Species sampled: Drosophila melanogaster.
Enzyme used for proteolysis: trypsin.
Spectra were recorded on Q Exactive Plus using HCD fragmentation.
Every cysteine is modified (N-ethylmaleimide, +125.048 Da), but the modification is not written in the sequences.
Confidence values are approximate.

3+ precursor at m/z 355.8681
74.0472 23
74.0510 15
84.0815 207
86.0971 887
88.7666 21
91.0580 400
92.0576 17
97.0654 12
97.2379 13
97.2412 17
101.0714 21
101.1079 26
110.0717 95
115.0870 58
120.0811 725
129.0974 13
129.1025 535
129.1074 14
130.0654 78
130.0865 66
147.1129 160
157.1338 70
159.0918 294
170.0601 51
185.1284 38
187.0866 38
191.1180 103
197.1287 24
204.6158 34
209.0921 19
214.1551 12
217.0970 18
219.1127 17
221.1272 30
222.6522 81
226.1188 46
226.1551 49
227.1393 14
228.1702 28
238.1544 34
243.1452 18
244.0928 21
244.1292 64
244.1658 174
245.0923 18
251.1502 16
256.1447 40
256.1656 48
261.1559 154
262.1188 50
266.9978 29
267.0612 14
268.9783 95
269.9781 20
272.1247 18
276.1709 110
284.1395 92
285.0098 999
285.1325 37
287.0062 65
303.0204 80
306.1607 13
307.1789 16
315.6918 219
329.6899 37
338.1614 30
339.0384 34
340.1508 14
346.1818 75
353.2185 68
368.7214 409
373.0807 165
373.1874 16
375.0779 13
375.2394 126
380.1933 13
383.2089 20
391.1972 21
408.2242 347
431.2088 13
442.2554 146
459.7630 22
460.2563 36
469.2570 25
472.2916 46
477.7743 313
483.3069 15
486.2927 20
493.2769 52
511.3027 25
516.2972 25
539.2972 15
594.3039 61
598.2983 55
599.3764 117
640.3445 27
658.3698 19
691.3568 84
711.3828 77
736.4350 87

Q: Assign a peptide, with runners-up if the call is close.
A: FKVPWFNK (prob. 99%)

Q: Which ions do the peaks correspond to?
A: immonium F at 120.0811, y1-H2O+ at 129.1025, y3+ at 408.2242, immonium W at 159.0918, immonium K-NH3 at 84.0815, y1+ at 147.1129, y2+ at 261.1559, b3+ at 375.2394, b2+ at 276.1709, y5+ at 691.3568, y5++ at 346.1818, y1-NH3+ at 130.0865, y2-NH3+ at 244.1292, y4+ at 594.3039, b4+ at 472.2916, b5++ at 329.6899, y3++ at 204.6158, immonium K at 101.1079, internal KVPW at 511.3027, y7++ at 459.7630, y3-NH3+ at 391.1972, internal VPW at 383.2089, b5+ at 658.3698, y2-H2O+ at 243.1452, internal PWF at 431.2088
Likely also present: IAFHLELPK (3+), giving b2+ at 185.1284, y2+ at 244.1658, b4+ at 469.2570, y4+ at 486.2927, y5+ at 599.3764, b6+ at 711.3828, y6+ at 736.4350